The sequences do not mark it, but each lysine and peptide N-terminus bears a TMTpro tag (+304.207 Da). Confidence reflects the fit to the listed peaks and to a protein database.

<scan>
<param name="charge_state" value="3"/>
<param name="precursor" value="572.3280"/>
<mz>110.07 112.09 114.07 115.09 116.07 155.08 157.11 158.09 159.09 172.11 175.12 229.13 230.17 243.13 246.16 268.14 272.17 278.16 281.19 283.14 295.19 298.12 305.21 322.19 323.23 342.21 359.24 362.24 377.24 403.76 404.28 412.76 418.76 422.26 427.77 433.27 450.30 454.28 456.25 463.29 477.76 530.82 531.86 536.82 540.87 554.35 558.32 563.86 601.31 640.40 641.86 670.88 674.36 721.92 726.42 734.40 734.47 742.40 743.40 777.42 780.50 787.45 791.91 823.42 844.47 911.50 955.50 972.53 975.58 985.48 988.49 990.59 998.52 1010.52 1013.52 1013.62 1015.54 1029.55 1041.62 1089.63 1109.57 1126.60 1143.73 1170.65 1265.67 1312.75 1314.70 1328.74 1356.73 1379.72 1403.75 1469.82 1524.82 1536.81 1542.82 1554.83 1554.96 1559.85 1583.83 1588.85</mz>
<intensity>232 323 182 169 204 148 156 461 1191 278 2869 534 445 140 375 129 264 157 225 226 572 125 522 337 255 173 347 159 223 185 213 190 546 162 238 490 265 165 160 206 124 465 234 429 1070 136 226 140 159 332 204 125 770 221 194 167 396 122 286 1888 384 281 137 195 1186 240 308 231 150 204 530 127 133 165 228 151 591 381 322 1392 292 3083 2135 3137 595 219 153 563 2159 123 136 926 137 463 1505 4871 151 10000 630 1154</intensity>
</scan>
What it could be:
  QRPGQGLEWIAR [99%]
PTMs: only the fixed ones | Molecular formula: C70[13C]7H124N22[15N]2O20 | Calculated mass: 1713.9599 Da | Matched intensity: 38% | Cleavages seen: 11 of 11 | Precursor neutral mass: 1713.962 Da | Residues the ladder does not order: none
Peaks accounted for: b8 (1170.65) | y10 (1126.60) | y1 (175.12) | b9 (1356.73) | Imm-W (159.09) | y7 (844.47) | b10 (1469.82) | y5 (674.36) | y11-17 (1265.67) | b2^2 (295.19) | a9 (1328.74) | y2-17 (229.13) | tag ion (305.21) | b1 (433.27) | y1-17 (158.09) | y9 (1029.55) | y2 (246.16) | y3 (359.24) | Imm-R-17 (112.09) | b7 (1041.62) | y8-17 (955.50) | y10-17 (1109.57) | y6 (787.45) | b6-17 (911.50) | y8 (972.53) | internal PGQ (283.14) | y11^2 (641.86) | b4-17 (726.42) | y3-17 (342.21) | b6-17^2 (456.25) | y1-18 (157.11) | a7 (1013.62) | y8-18^2 (477.76)

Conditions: Organism: Mus musculus. Recorded for this sample: strain: C57BL/6J; genotype: wild type; mixed in run: ages 6, 15, 24 and 30 months. Proteins were cut into peptides with trypsin. MS used: Orbitrap Fusion Lumos.